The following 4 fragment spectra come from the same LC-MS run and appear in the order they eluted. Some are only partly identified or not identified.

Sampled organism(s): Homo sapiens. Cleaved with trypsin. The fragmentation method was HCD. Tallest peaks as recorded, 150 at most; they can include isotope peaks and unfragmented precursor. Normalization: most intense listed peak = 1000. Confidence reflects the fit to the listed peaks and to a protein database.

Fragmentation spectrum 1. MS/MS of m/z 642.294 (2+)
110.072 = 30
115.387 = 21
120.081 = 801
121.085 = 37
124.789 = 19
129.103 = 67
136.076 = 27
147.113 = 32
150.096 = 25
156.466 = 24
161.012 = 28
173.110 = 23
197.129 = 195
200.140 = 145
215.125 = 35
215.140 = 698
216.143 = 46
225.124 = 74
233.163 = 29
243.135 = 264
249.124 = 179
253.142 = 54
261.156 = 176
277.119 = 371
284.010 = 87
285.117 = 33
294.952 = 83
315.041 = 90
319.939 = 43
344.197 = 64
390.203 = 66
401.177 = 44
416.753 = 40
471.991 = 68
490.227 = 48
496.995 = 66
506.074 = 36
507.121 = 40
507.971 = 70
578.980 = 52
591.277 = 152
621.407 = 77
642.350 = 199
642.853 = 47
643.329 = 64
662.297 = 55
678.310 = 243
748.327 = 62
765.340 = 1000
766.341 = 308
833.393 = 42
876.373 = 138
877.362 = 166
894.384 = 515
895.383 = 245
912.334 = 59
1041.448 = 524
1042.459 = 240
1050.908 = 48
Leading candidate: ELFESSTNN(+0.98)NK
Conf.: moderate
Not ruled out: ELFESSTN(+0.98)NNK (very weak)
The doubt is over which residue is modified.
Precursor neutral mass: 1282.573 Da
Labelled peaks, assuming the first:
- 120.08: immonium F
- 121.09: immonium F iso1
- 129.10: y1-H2O
- 147.11: y1
- 215.14: a2
- 216.14: a2 iso1
- 225.12: b2-H2O
- 243.14: b2
- 249.12: int FE-CO
- 261.16: y2
- 277.12: int FE
- 390.20: b3
- 490.23: y4
- 591.28: y5
- 678.31: y6
- 765.34: y7
- 766.34: y7 iso1
- 876.37: y8-H2O
- 877.36: y8-NH3
- 894.38: y8
- 895.38: y8 iso1
- 1041.45: y9
- 1042.46: y9 iso1

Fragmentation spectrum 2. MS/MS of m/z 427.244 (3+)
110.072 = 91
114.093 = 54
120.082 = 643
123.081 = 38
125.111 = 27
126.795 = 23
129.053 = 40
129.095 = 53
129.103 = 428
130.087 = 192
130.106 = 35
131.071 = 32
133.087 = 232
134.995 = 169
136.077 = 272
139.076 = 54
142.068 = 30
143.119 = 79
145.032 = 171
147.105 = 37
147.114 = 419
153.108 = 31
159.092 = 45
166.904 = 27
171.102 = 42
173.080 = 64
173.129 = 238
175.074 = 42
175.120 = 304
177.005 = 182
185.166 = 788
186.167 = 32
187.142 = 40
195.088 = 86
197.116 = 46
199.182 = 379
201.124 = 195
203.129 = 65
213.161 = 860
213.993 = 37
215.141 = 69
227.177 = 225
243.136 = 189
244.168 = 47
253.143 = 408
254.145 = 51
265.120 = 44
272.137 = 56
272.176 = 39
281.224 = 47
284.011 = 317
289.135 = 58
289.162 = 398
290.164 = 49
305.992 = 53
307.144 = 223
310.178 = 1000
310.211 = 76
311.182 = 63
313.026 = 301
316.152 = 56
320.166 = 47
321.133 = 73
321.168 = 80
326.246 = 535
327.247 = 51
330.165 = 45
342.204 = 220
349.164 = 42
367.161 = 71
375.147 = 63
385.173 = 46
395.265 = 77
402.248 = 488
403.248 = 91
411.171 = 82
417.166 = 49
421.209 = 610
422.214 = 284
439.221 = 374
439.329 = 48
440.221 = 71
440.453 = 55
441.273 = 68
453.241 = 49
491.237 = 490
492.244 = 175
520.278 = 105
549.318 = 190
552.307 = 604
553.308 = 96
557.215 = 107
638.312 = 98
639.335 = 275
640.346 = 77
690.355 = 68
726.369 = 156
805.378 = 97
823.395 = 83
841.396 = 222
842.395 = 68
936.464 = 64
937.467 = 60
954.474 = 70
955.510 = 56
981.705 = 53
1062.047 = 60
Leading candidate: IVLLDSSLEYK
Conf.: very strong
Not ruled out: none in contention
Modified residues: none
Precursor neutral mass: 1278.710 Da
Residues the ladder does not order: I1-V2
Labelled peaks:
- 129.10: y1-H2O
- 130.09: y1-NH3
- 130.11: y1-H2O iso1
- 136.08: immonium Y
- 147.11: y1
- 173.13: int SL-CO
- 185.17: a2
- 186.17: a2 iso1
- 199.18: int LL-CO
- 201.12: int SL
- 213.16: b2
- 215.14: int LE-CO
- 227.18: int LL
- 243.14: int LE
- 310.18: y2
- 311.18: y2 iso1
- 316.15: int LDS
- 326.25: b3
- 327.25: b3 iso1
- 330.17: int SLE
- 342.20: int LLD
- 421.21: y3-H2O
- 422.21: y3-H2O iso1
- 439.22: y3
- 439.33: b4
- 440.22: y3 iso1
- 441.27: int VLLD
- 552.31: y4
- 553.31: y4 iso1
- 639.34: y5
- 726.37: y6
- 823.40: y7-H2O
- 841.40: y7
- 842.40: y7 iso1
- 936.46: y8-H2O
- 937.47: y8-H2O iso1
- 954.47: y8

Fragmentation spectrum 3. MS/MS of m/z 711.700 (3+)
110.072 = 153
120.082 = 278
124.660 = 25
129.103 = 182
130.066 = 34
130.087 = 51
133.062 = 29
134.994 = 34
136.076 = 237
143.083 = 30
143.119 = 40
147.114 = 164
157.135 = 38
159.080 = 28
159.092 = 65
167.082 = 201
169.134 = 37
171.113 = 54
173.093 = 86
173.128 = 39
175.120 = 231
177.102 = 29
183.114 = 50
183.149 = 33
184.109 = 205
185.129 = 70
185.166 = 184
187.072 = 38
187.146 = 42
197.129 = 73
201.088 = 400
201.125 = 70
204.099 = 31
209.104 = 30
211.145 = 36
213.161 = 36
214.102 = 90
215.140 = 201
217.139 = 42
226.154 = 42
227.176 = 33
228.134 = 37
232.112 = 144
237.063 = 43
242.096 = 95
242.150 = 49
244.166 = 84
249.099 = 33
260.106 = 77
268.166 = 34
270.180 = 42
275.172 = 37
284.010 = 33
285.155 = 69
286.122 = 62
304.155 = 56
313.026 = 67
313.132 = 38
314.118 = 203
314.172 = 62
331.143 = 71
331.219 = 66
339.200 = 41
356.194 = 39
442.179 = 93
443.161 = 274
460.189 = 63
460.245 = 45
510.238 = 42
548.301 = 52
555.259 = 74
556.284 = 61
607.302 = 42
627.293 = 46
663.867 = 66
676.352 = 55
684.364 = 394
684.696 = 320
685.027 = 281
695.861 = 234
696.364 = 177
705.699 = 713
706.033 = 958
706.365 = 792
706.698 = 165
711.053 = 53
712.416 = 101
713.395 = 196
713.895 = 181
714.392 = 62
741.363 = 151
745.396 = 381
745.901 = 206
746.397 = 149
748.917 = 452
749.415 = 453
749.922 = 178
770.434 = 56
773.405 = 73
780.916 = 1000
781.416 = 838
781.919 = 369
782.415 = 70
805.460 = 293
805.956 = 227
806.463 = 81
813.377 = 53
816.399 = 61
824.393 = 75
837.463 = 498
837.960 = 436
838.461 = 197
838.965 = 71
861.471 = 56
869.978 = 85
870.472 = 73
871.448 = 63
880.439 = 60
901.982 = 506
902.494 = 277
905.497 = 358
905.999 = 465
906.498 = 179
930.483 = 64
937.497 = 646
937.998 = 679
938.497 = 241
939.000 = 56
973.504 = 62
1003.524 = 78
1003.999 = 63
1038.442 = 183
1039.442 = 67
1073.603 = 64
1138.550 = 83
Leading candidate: QMAEIAVNAVLTVADM(+15.99)ERR
Conf.: very strong
Not ruled out: none in contention
Modified residues: oxidation on M16
Precursor neutral mass: 2132.078 Da
Residues the ladder does not order: Q1-M2, N8-D15, M16-E17
Labelled peaks:
- 175.12: y1
- 232.11: a2
- 242.10: b2-H2O
- 260.11: b2
- 285.16: int AVN
- 304.16: y4++
- 313.13: b3-H2O
- 314.12: b3-NH3
- 314.17: int AEI
- 331.14: b3
- 331.22: y2
- 356.19: int AVNA
- 442.18: b4-H2O
- 443.16: b4-NH3
- 460.19: b4
- 555.26: b5-H2O
- 607.30: y4
- 663.87: y12-CH4SO++
- 695.86: y12++
- 696.36: y12++ iso1
- 705.70: precursor-H2O+++
- 706.03: precursor-H2O+++ iso1
- 706.37: precursor-H2O+++ iso2
- 706.70: precursor-H2O+++ iso3
- 713.40: y13-CH4SO++
- 713.90: y13-CH4SO++ iso1
- 714.39: y13-CH4SO++ iso2
- 745.40: y13++
- 745.90: y13++ iso1
- 746.40: y13++ iso2
- 748.92: y14-CH4SO++
- 749.42: y14-CH4SO++ iso1
- 749.92: y14-CH4SO++ iso2
- 780.92: y14++
- 781.42: y14++ iso1
- 781.92: y14++ iso2
- 782.42: y14++ iso3
- 805.46: y15-CH4SO++
- 805.96: y15-CH4SO++ iso1
- 806.46: y15-CH4SO++ iso2
- 837.46: y15++
- 837.96: y15++ iso1
- 838.46: y15++ iso2
- 838.97: y15++ iso3
- 869.98: y16-CH4SO++
- 870.47: y16-CH4SO++ iso1
- 901.98: y16++
- 905.50: y17-CH4SO++
- 906.00: y17-CH4SO++ iso1
- 906.50: y17-CH4SO++ iso2
- 937.50: y17++
- 938.00: y17++ iso1
- 938.50: y17++ iso2
- 939.00: y17++ iso3

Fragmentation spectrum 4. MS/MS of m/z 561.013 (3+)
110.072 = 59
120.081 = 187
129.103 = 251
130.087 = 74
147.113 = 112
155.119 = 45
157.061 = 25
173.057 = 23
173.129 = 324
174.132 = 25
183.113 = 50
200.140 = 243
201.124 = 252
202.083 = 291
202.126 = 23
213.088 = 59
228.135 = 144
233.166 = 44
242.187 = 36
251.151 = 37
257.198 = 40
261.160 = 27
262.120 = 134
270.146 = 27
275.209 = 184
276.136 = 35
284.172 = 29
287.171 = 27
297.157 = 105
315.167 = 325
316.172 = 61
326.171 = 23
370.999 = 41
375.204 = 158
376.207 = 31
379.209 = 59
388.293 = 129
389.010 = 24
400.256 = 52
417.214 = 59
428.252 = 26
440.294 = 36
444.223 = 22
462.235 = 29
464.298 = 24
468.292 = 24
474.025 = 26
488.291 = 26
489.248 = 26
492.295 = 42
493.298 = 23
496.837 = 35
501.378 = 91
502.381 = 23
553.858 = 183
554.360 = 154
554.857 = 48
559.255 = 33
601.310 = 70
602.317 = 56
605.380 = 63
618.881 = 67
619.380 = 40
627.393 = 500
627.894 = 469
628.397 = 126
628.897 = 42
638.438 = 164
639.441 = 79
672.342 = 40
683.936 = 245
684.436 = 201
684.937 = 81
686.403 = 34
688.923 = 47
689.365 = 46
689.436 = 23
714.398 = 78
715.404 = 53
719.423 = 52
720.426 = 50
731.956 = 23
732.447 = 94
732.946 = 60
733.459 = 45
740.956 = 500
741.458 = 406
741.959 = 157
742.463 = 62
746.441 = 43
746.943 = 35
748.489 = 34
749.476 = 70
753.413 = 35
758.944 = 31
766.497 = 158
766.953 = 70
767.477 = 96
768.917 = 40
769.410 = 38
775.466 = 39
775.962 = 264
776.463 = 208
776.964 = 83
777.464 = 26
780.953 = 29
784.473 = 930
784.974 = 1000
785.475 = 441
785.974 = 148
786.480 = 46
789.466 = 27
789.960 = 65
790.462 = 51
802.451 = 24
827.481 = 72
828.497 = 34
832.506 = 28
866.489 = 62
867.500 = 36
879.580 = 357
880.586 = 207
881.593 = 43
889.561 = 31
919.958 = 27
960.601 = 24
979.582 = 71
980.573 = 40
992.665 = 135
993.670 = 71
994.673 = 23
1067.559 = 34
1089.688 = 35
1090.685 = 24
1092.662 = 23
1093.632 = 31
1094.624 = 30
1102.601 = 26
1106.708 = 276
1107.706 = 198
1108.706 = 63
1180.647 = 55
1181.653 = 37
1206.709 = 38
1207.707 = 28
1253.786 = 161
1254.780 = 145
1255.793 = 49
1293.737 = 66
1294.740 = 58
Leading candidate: ISNLFNILQHILKK
Conf.: very strong
Not ruled out: none in contention
Modified residues: none
Precursor neutral mass: 1680.017 Da
Residues the ladder does not order: none
Labelled peaks:
- 110.07: immonium H
- 120.08: immonium F
- 129.10: y1-H2O
- 130.09: y1-NH3
- 147.11: y1
- 173.13: a2
- 174.13: a2 iso1
- 183.11: b2-H2O
- 200.14: int NL-CO
- 201.12: b2
- 202.08: int SN
- 202.13: b2 iso1
- 228.14: int NL
- 233.17: int LF-CO
- 242.19: int LK
- 251.15: int HI
- 257.20: y2-H2O
- 261.16: int LF
- 262.12: int FN
- 275.21: y2
- 287.17: a3
- 297.16: b3-H2O
- 315.17: b3
- 316.17: b3 iso1
- 375.20: int NLF
- 376.21: int NLF iso1
- 379.21: int LQH
- 388.29: y3
- 400.26: a4
- 428.25: b4
- 440.29: y7++
- 462.24: int SNLF
- 488.29: int LFNI
- 489.25: int NLFN
- 492.30: int ILQH
- 493.30: int ILQH iso1
- 496.84: y8++
- 501.38: y4
- 502.38: y4 iso1
- 553.86: y9++
- 554.36: y9++ iso1
- 554.86: y9++ iso2
- 618.88: y10-NH3++
- 619.38: y10-NH3++ iso1
- 627.39: y10++
- 627.89: y10++ iso1
- 628.40: y10++ iso2
- 628.90: y10++ iso3
- 638.44: y5
- 639.44: y5 iso1
- 672.34: b6-NH3
- 683.94: y11++
- 684.44: y11++ iso1
- 684.94: y11++ iso2
- 689.37: b6
- 732.45: y12-NH3++
- 732.95: y12-NH3++ iso1
- 740.96: y12++
- 741.46: y12++ iso1
- 741.96: y12++ iso2
- 742.46: y12++ iso3
- 749.48: y6-NH3
- 766.50: y6
- 775.47: y13-H2O++
- 775.96: y13-NH3++
- 776.46: y13-NH3++ iso1
- 776.96: y13-NH3++ iso2
- 777.46: y13-NH3++ iso3
- 784.47: y13++
- 784.97: y13++ iso1
- 785.48: y13++ iso2
- 785.97: y13++ iso3
- 802.45: b7
- 879.58: y7
- 880.59: y7 iso1
- 881.59: y7 iso2
- 992.67: y8
- 993.67: y8 iso1
- 994.67: y8 iso2
- 1089.69: y9-NH3
- 1090.69: y9-NH3 iso1
- 1106.71: y9
- 1107.71: y9 iso1
- 1108.71: y9 iso2
- 1180.65: b10
- 1181.65: b10 iso1
- 1253.79: y10
- 1254.78: y10 iso1
- 1255.79: y10 iso2
- 1293.74: b11
- 1294.74: b11 iso1